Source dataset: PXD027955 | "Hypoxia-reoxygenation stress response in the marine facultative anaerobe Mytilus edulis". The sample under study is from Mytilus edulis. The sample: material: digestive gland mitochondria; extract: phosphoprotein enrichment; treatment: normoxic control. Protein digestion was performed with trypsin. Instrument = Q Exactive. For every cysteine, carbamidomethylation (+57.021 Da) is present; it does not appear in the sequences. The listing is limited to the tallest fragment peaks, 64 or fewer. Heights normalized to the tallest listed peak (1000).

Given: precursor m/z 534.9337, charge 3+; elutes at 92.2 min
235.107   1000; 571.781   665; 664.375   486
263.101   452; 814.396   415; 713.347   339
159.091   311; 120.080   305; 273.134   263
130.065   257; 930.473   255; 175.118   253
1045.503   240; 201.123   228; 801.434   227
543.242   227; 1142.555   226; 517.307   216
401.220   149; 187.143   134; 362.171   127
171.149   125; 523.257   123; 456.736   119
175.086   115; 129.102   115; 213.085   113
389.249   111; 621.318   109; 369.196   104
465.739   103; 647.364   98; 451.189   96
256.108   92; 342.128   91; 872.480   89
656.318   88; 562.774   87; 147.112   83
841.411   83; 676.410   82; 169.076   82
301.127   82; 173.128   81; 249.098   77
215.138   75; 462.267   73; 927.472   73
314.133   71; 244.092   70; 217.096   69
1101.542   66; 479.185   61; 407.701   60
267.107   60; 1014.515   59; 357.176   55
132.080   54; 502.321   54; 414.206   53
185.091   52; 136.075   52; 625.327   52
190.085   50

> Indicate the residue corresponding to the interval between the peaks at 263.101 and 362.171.
The gap comes to 99.070. The residue that fits is valine (V), residue mass 99.068.

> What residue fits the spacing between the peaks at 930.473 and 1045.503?
A gap of 115.030 fits aspartate (D), residue mass 115.027.

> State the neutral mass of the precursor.
1601.779 Da, from (m/z − 1.00728) × 3.

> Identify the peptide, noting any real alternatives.
DFVVPDEHFQTIR
Chance of being right: 99%

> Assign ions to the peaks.
175.118 = y1; 389.249 = y3; 517.307 = y4; 664.375 = y5; 801.434 = y6; 401.220 = y6^2; 930.473 = y7; 465.739 = y7^2; 1045.503 = y8; 523.257 = y8^2; 1142.555 = y9; 571.781 = y9^2; 621.318 = y10^2; 263.101 = b2; 362.171 = b3; 456.736 = y7-H2O^2; 562.774 = y9-H2O^2; 235.107 = a2; 185.091 = internal PD-CO; 187.143 = internal TI-CO; 213.085 = internal PD; 215.138 = internal TI; 249.098 = internal EH-H2O; 267.107 = internal EH; 342.128 = internal PDE; 479.185 = internal PDEH; 120.080 = immonium F

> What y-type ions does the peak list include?
y1, y3, y4, y5, y6, y7, y8, y9 and y10.

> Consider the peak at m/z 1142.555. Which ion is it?
At m/z 1142.555 the ion is y9, which denotes the last 9 residues (PDEHFQTIR), charge 1+.